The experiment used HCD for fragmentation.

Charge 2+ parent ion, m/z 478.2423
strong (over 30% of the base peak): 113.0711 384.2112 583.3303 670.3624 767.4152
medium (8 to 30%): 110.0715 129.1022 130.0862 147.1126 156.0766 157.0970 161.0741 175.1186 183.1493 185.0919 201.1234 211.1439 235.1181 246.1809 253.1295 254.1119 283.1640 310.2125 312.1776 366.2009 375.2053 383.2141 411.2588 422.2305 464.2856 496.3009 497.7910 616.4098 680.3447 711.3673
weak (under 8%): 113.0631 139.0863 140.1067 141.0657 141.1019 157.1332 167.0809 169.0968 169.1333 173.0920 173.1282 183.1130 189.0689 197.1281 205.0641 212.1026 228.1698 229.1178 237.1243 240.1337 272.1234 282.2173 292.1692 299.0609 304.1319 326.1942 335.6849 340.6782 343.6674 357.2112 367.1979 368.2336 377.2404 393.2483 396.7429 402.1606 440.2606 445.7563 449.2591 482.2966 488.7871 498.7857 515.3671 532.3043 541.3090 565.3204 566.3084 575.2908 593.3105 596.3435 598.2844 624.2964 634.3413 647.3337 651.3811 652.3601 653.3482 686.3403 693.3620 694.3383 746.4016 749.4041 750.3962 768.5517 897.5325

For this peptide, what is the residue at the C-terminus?
Arginine [R].

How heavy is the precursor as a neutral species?
Computed: 954.470 Da. Method: (m/z − 1.00728) × 2.

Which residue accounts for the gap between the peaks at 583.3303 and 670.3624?
A difference of 87.0321 is observed; it matches serine (S), residue mass 87.0320.

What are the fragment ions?
110.07,H immonium
157.10,int. PS-CO
161.07,a2
167.08,int. PS-H2O
173.13,int. SL-CO
175.12,y1
183.11,int. SL-H2O
185.09,int. PS
189.07,b2
201.12,int. SL
254.11,int. PSS-H2O
272.12,int. PSS
283.16,y5-H2O^2
292.17,y5^2
312.18,y2
335.68,y6^2
375.21,y7-H2O^2
383.21,y3
384.21,y7^2
496.30,y4
565.32,y5-H2O
566.31,y5-NH3
583.33,y5
670.36,y6
749.40,y7-H2O
767.42,y7

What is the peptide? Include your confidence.
  GMPSSLAHR (99%)

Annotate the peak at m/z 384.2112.
You are looking at y7^2 at m/z 384.2112, which corresponds to the last 7 residues (PSSLAHR), charge 2+.

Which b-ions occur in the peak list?
b2.